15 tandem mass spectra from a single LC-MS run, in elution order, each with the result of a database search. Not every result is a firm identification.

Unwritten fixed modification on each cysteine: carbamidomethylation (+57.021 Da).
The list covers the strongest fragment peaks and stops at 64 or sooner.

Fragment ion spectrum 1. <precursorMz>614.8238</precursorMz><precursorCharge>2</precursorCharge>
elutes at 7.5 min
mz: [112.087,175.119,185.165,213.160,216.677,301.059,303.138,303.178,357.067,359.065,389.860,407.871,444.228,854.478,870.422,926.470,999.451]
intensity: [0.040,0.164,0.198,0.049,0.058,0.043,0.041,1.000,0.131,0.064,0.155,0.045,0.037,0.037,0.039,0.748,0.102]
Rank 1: LVEANRQDQR, probability 0.85
Elemental formula: C49H85N19O18
Monoisotopic mass: 1227.6320 Da
Precursor error: +0.9 ppm
Measured neutral mass: 1227.633 Da
Order not fixed by the main ion series: L1-V2, A4-D8
Annotated peaks: 175.119 is y1 | 303.178 is y2 | 444.228 is y7^2 | 213.160 is b2 | 926.470 is b8 | 870.422 is y7-17 | 185.165 is a2 | 112.087 is imm R-17

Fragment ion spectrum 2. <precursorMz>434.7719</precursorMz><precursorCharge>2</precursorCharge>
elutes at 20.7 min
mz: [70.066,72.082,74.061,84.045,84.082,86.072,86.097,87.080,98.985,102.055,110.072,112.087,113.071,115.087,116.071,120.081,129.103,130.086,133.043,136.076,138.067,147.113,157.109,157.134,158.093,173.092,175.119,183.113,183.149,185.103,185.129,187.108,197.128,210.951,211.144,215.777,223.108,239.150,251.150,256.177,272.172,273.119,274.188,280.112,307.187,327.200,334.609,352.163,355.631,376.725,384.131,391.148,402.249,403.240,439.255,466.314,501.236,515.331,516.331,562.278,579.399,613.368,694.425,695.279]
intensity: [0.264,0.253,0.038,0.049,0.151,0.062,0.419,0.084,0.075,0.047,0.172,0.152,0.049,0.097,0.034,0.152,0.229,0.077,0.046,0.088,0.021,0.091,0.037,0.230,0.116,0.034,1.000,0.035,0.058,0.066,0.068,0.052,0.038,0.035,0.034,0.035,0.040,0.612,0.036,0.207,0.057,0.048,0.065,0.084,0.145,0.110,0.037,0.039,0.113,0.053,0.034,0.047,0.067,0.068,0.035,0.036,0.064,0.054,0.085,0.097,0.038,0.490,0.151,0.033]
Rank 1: no reliable match
Measured neutral mass: 867.529 Da

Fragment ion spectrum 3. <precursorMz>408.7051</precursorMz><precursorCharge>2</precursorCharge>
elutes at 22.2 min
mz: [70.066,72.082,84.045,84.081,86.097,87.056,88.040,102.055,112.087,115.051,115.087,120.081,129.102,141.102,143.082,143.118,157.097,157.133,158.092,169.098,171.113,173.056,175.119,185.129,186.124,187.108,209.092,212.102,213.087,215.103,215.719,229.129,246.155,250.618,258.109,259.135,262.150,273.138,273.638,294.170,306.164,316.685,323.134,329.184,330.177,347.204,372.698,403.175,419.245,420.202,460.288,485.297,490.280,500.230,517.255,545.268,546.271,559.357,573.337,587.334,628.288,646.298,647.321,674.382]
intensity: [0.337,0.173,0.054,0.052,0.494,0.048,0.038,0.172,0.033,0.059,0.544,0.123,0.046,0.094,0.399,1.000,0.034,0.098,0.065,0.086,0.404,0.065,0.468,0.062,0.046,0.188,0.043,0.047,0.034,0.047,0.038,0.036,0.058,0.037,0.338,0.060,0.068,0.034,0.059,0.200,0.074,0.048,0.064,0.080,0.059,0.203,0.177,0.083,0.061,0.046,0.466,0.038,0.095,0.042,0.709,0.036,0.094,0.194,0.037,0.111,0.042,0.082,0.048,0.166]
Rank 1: GLEPNMR, probability 0.85
Elemental formula: C33H57N11O11S
Monoisotopic mass: 815.3960 Da
Precursor error: -0.4 ppm
Measured neutral mass: 815.396 Da
Order not fixed by the main ion series: G1-L2, N5-M6
Annotated peaks: 175.119 is y1 | 420.202 is y3 | 517.255 is y4 | 259.135 is y4^2 | 646.298 is y5 | 171.113 is b2 | 158.092 is y1-17 | 403.175 is y3-17 | 500.230 is y4-17 | 250.618 is y4-17^2 | 628.288 is y5-18 | 143.118 is a2 | 212.102 is int PN | 70.066 is imm P | 84.045 is imm E-18 | 86.097 is imm L/I | 87.056 is imm N | 102.055 is imm E | 112.087 is imm R-17
Apparently also in the isolation window: AADVLTAR/2 at m/z 408.73, with 143.082 is b2 | 246.155 is y2 | 258.109 is b3 | 347.204 is y3 | 460.288 is y4 | 559.357 is y5 | 674.382 is y6

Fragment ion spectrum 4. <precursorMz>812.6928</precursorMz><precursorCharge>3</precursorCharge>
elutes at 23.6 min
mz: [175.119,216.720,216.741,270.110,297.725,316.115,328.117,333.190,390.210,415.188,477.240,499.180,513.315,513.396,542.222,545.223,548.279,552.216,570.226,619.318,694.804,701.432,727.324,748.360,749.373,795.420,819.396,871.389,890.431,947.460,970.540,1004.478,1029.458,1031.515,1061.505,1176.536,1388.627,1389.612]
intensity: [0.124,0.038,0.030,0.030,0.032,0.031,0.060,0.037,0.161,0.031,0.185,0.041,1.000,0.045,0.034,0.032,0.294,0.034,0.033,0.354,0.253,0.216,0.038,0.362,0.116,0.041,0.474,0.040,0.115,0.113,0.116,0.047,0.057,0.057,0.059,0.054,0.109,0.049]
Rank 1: unknown
Measured neutral mass: 2435.057 Da

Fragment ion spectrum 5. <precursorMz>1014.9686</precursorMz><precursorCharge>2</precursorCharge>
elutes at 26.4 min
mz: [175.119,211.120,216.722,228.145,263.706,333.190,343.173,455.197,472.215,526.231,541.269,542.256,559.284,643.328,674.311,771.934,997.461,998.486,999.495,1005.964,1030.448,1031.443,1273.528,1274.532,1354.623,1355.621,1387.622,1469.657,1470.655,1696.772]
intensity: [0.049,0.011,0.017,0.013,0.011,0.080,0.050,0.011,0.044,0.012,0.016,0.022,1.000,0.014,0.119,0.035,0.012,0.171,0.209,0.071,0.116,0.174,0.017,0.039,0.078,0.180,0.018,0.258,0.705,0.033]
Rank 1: no reliable match
Measured neutral mass: 2027.923 Da

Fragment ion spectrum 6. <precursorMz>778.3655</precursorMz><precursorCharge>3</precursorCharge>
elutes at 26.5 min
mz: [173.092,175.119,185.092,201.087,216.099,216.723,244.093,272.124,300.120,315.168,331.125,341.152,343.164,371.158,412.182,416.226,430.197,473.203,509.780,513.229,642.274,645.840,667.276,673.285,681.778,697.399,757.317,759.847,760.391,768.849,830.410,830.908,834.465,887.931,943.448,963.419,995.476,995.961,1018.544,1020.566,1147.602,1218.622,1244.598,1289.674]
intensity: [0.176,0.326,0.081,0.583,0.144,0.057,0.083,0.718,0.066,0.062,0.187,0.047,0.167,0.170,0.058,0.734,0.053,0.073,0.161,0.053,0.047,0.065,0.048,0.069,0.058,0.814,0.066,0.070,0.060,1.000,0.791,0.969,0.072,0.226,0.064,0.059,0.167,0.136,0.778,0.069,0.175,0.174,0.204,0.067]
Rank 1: none found
Measured neutral mass: 2332.075 Da

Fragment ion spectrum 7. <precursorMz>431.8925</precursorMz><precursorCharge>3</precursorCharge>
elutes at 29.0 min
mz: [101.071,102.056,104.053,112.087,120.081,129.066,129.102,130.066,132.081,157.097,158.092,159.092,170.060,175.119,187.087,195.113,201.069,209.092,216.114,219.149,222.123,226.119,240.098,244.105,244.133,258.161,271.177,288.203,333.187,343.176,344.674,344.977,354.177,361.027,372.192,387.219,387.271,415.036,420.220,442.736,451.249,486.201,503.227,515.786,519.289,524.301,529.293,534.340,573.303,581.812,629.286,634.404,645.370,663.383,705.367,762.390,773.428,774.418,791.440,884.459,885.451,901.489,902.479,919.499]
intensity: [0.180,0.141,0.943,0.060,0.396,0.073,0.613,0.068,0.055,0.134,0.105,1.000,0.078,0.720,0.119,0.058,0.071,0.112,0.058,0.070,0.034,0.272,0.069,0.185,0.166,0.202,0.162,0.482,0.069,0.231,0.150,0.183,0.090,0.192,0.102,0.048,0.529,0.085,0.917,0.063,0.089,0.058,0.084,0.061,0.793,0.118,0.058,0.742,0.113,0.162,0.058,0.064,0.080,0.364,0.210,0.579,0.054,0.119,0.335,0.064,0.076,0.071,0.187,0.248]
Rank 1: no peptide assigned
Measured neutral mass: 1292.656 Da
Several fragments fit a peptide of similar m/z: VGWVSTGR/2 at m/z 431.23, with 157.097 is b2 | 175.119 is y1 | 333.187 is y3 | 343.176 is b3 | 420.220 is y4 | 519.289 is y5 | 705.367 is y6 | 762.390 is y7

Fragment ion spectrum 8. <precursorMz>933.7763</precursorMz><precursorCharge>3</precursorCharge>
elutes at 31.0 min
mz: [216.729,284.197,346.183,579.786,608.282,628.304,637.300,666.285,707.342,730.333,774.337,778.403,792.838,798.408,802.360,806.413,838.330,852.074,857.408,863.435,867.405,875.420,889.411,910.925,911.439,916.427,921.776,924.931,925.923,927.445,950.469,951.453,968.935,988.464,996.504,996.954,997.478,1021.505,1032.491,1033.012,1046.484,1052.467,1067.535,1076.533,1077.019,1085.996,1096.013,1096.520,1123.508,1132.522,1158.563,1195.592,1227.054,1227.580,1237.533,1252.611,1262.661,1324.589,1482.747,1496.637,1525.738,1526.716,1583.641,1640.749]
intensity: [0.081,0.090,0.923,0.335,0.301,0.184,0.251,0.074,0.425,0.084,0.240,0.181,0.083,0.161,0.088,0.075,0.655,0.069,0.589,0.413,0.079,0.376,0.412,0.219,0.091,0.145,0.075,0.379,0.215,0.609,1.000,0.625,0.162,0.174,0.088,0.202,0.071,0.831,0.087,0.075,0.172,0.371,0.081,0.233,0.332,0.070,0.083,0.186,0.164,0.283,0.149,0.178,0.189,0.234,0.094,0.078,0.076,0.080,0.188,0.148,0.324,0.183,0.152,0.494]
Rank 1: no reliable match
Measured neutral mass: 2798.307 Da

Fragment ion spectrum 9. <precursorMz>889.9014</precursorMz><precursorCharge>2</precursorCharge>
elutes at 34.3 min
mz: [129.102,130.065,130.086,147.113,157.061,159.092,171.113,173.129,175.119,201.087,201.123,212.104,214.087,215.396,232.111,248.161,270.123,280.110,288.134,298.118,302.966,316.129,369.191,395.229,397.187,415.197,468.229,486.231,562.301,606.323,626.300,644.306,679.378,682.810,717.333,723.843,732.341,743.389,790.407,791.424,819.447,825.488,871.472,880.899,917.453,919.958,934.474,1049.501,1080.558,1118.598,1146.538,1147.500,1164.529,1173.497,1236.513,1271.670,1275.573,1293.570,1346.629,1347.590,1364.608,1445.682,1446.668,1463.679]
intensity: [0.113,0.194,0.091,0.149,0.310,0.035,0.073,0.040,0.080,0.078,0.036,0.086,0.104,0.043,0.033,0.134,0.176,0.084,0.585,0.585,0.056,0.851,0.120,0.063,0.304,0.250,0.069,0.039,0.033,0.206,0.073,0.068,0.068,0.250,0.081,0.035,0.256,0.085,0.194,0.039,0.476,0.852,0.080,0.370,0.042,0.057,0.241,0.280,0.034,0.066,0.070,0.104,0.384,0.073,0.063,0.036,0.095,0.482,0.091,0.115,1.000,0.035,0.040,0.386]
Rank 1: unknown
Measured neutral mass: 1777.788 Da

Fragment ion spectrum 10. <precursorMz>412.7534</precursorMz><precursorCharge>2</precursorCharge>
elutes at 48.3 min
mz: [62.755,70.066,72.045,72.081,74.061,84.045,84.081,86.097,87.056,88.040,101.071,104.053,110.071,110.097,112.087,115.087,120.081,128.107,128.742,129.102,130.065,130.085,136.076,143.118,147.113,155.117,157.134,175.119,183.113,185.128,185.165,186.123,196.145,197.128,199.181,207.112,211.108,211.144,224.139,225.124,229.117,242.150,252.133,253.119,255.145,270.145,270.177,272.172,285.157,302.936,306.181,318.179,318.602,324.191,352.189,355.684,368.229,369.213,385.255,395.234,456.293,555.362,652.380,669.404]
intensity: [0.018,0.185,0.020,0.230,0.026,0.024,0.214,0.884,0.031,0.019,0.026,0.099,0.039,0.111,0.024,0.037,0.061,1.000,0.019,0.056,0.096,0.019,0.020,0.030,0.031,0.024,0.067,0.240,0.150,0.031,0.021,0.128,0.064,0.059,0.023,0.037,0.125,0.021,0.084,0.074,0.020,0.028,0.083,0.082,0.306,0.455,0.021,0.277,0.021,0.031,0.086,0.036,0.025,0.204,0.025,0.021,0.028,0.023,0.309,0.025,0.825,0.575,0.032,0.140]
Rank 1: no confident match
Measured neutral mass: 823.492 Da

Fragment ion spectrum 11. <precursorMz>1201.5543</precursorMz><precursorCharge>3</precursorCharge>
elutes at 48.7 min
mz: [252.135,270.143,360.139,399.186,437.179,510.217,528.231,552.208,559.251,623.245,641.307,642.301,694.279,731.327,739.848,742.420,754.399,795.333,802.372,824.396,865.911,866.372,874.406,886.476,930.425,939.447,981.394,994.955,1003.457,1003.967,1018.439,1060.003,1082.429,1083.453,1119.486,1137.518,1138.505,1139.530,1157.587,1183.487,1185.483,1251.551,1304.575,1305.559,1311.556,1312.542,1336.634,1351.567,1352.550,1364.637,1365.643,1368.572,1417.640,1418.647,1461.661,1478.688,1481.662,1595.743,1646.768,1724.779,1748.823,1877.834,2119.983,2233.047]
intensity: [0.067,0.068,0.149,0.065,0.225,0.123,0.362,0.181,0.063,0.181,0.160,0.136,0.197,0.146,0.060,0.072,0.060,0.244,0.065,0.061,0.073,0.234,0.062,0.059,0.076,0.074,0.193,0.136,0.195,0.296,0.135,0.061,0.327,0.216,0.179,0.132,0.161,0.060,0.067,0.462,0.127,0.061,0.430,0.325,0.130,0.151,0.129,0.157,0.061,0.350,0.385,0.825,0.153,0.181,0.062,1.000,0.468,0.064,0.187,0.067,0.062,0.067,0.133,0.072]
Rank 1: no reliable match
Measured neutral mass: 3601.641 Da

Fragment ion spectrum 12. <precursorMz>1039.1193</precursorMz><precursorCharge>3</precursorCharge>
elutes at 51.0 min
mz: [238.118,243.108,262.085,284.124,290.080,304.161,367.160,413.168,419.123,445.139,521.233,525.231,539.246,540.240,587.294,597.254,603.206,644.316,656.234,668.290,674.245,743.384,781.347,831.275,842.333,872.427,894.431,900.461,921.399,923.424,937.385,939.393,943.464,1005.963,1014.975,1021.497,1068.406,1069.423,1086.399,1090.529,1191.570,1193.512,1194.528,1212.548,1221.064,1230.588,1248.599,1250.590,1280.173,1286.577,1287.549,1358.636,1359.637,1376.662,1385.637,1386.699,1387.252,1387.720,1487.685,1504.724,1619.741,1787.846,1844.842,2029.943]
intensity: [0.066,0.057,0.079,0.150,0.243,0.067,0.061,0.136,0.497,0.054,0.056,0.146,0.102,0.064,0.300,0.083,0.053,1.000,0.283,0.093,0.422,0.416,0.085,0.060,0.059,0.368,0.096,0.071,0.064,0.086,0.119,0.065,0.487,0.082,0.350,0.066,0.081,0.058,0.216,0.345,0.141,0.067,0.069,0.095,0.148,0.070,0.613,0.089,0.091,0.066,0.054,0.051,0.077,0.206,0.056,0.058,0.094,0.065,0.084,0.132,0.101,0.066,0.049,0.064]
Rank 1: unassigned
Measured neutral mass: 3114.336 Da

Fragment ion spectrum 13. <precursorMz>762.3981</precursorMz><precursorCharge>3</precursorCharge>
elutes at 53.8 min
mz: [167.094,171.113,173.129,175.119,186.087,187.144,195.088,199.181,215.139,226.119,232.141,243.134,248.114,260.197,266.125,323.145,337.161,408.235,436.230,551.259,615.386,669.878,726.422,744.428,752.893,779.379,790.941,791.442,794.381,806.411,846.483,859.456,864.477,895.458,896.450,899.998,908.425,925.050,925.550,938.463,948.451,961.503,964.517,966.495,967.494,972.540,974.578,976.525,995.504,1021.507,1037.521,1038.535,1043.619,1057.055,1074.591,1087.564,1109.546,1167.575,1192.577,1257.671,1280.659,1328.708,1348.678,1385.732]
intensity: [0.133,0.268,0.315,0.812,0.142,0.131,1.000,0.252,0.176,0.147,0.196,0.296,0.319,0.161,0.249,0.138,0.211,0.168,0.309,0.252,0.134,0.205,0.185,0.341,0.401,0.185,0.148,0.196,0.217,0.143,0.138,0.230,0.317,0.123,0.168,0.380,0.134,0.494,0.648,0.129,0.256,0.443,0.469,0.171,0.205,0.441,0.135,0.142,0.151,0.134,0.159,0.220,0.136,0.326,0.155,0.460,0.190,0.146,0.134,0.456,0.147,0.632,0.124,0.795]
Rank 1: none found
Measured neutral mass: 2284.172 Da

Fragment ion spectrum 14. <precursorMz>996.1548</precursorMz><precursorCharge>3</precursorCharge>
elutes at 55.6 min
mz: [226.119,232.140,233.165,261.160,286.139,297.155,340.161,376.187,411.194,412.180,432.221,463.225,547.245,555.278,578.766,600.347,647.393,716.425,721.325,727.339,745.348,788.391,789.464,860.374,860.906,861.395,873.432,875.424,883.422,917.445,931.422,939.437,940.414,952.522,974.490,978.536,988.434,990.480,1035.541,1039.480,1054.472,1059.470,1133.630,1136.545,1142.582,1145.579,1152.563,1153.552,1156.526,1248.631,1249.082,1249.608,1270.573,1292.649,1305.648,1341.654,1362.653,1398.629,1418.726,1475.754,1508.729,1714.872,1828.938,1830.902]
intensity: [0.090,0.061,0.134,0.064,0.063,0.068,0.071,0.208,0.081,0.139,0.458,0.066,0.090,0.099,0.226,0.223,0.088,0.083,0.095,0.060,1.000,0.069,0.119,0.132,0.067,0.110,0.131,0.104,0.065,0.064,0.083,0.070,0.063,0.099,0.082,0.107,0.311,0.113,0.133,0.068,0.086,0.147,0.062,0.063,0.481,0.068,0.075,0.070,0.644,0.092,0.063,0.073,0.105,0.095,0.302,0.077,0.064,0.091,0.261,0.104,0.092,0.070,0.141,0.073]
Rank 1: unknown
Measured neutral mass: 2985.443 Da
Several fragments fit a peptide of similar m/z: FLDLGFWRPATNPAGANPAGADPTDGAER/3 at m/z 995.48, with 261.160 is b2 | 376.187 is b3 | 432.221 is y4 | 547.245 is y5 | 745.348 is y7 | 860.374 is y8 | 988.434 is y10 | 1035.541 is b8 | 1059.470 is y11 | 1156.526 is y12 | 1270.573 is y13 | 1398.629 is y15 | 1418.726 is b12 | 1714.872 is b16

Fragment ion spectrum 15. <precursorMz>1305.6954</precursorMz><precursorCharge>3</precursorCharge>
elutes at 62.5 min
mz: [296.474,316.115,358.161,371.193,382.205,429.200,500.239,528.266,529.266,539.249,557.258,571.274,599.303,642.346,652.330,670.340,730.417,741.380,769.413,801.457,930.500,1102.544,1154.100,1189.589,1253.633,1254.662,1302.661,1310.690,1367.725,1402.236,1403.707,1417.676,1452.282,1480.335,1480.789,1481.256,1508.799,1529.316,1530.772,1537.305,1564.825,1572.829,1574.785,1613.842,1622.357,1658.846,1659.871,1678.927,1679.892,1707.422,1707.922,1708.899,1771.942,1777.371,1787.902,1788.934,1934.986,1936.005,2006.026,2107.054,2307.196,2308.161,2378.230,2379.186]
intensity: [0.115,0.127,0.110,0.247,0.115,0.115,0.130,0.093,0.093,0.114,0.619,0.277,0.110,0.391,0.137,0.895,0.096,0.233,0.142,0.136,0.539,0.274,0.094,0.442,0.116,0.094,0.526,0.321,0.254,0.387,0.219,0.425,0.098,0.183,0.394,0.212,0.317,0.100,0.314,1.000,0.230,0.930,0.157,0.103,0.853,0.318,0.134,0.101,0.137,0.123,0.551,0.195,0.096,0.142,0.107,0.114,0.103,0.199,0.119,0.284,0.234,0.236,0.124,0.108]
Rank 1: no reliable match
Measured neutral mass: 3914.064 Da

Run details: Origin (species): Frankia alni ACN14a. Proteins briefly run into SDS-PAGE, excised as a single band, trypsin-digested; peptides analysed by nanoLC-MS/MS on a Q Exactive HF. Sample details: strain: ACN14a. Protease: trypsin.